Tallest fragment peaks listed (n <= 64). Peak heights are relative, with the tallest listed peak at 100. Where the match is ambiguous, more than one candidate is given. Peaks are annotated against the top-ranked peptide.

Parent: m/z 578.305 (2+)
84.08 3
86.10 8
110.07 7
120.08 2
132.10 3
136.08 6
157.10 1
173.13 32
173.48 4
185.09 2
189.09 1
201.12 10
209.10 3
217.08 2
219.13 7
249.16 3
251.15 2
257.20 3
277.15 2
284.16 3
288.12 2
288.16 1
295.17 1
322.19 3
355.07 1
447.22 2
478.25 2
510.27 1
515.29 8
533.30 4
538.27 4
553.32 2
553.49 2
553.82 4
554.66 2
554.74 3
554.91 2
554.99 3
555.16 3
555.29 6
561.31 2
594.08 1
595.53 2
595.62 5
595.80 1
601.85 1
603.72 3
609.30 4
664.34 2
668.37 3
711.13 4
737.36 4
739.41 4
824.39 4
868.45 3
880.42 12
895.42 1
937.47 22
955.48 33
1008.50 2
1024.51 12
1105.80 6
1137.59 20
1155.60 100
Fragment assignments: 132.10 (y1) | 219.13 (y2) | 555.29 (y5) | 668.37 (y6) | 739.41 (y7) | 868.45 (y8) | 955.48 (y9) | 478.25 (y9^2) | 201.12 (b2) | 288.16 (b3) | 937.47 (b9) | 1024.51 (b10) | 538.27 (y5-NH3) | 173.13 (a2) | 1155.60 (precursor) | 288.12 (internal SEA) | 322.19 (internal ALH) | 86.10 (Imm-L/I) | 110.07 (Imm-H)
Best match: SLSEALHAQSL (confidence 99%)
Theoretical neutral mass: 1154.5932 Da; Matched intensity: 64%; Bond coverage: 7 of 10; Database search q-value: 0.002; Protein: Centrosomal protein of 78 kDa (CEP78, Q5JTW2); Protein positions: 500-510

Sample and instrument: Sample source (organism): Homo sapiens. Recorded for this sample: run type: fraction series; strain: SK-N-MC expressing HLA-A*02:01; material: cells; health: Ewing sarcoma; treatment: untreated; extract: HLA class I peptides (bb7.2 immunoprecipitation); fraction: 10. Measurement was carried out with no protease digestion. The instrument was Orbitrap Fusion.